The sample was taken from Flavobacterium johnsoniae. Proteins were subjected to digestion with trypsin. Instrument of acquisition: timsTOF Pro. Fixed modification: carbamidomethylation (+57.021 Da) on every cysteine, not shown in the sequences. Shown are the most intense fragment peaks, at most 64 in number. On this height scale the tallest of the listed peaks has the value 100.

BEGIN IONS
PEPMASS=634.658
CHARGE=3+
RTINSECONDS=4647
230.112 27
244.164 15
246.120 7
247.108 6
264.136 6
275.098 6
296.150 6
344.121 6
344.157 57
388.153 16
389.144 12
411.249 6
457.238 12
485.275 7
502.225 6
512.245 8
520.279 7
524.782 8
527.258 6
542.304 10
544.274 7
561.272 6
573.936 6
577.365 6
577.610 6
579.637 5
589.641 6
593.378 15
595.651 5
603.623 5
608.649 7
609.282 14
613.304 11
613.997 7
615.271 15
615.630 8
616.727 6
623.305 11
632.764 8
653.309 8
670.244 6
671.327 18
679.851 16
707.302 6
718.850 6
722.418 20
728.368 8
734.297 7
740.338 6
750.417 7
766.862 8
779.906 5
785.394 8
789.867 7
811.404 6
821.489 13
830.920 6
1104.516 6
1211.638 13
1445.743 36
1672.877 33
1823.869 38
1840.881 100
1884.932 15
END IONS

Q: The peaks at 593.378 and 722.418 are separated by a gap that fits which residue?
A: The observed gap, 129.040, agrees with the residue mass of glutamate (E), 129.043.

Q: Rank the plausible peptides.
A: TQNLSFENFVEHIVPK
Estimated probability: 90%

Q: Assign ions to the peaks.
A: [(230.11, "b2"), (244.16, "y2"), (344.16, "b3"), (411.25, "y7^2"), (457.24, "b4"), (520.28, "y13^3"), (544.27, "b5"), (593.38, "y5"), (679.85, "y11^2"), (722.42, "y6"), (779.91, "y13^2"), (821.49, "y7"), (1211.64, "y10"), (1445.74, "y12"), (1672.88, "y14")]